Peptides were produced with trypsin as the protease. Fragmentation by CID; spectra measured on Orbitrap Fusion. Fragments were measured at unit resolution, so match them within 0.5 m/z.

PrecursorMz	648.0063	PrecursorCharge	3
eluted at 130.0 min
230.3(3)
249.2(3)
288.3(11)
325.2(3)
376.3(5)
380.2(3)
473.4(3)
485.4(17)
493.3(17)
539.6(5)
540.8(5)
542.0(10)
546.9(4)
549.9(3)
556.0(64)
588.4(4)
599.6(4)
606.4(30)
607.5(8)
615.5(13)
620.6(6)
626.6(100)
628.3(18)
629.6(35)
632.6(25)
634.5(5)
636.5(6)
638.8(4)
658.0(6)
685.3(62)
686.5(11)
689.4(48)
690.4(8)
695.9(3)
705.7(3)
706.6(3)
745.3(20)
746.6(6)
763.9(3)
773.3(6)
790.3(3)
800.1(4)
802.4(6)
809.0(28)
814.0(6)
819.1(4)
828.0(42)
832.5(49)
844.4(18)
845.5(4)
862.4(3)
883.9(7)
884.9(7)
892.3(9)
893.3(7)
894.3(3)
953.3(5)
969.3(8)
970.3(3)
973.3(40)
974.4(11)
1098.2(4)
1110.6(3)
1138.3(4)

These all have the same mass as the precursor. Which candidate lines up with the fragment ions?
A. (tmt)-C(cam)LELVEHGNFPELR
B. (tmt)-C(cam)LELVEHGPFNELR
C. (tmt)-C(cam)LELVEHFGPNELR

C

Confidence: 99%
Matched peaks: 288.3 y2, 628.3 y5, 685.3 y6, 832.5 y7, 485.4 y8(2+), 549.9 y9(2+), 599.6 y10(2+), 745.3 b4, 844.4 b5, 973.3 b6, 1110.6 b7, 556.0 b7(2+), 629.6 b8(2+), 658.0 b9(2+), 828.0 b12(2+), 686.5 y6 13C, 845.5 b5 13C, 974.4 b6 13C